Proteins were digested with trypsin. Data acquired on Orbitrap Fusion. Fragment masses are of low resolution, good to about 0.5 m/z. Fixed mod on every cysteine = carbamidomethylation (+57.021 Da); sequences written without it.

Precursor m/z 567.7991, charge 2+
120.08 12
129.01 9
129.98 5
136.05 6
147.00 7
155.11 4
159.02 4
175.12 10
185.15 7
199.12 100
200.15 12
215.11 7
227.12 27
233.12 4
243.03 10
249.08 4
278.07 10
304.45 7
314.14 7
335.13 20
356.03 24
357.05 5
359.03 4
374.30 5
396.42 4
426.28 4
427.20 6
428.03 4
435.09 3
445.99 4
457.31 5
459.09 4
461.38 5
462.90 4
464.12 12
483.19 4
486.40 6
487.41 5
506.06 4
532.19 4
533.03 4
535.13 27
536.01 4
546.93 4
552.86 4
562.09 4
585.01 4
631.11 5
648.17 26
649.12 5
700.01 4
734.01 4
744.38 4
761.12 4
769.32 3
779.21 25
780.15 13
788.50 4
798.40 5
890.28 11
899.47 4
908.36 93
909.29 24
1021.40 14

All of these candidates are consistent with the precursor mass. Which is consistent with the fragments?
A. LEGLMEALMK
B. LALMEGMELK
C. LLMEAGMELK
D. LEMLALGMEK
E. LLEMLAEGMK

Option: E; peptide: LLEMLAEGMK. For the b and y ions, the match counts are 5 for A, 3 for B, 6 for C, 8 for D and 12 for E.

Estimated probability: 99%
Matched peaks:
y1+: 147.00
y2+: 278.07
y3+: 335.13
y4+: 464.12
y5+: 535.13
y6+: 648.17
y7+: 779.21
y8+: 908.36
y9+: 1021.40
b2+: 227.12
b3+: 356.03
y1-H2O+: 129.01
y8-H2O+: 890.28
a2+: 199.12
a4+: 459.09
b3+ isotope: 357.05
y5+ isotope: 536.01
y6+ isotope: 649.12
y7+ isotope: 780.15
y8+ isotope: 909.29